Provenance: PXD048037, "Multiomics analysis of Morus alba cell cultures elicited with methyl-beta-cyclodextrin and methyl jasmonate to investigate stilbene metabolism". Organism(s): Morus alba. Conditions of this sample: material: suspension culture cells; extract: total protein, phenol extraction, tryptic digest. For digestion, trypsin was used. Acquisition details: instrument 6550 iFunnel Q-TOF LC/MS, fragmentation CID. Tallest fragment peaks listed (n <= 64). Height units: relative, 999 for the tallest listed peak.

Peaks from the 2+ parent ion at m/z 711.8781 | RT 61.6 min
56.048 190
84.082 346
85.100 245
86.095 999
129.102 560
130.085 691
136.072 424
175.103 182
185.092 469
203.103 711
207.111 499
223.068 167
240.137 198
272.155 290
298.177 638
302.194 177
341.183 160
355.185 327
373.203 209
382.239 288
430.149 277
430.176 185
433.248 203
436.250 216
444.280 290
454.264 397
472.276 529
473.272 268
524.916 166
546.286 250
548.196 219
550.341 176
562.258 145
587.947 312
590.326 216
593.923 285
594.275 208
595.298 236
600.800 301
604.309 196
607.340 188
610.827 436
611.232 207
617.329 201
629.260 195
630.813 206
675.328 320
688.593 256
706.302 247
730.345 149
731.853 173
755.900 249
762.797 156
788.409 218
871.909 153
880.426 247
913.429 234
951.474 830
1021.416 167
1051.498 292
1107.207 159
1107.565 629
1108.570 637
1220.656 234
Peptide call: TTIGVYLEDNAVK, 99%
Modifications: none; Chemical formula: C63H103N15O22; Monoisotopic mass: 1421.7402 Da; Matched intensity: 49%; Backbone bonds with an ion: 7 of 12; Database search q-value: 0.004; Neutral mass: 1421.742 Da; Specificity: one end was not made by the enzyme; Residues the ladder does not order: D9-K13
Ion assignments: L/I immonium (86.095); y8 (951.474); b2 (203.103); y1-NH3 (130.085); b3-H2O (298.177); y10 M+1 (1108.570); y10 (1107.565); y1-H2O (129.102); b5 (472.276); b2-H2O (185.092); y11^2 (610.827); b5-H2O (454.264); K-NH3 immonium (84.082); y6 (675.328); a5 (444.280); y5 (546.286); y11 (1220.656); y7 (788.409); b4 (373.203); b6-H2O (617.329)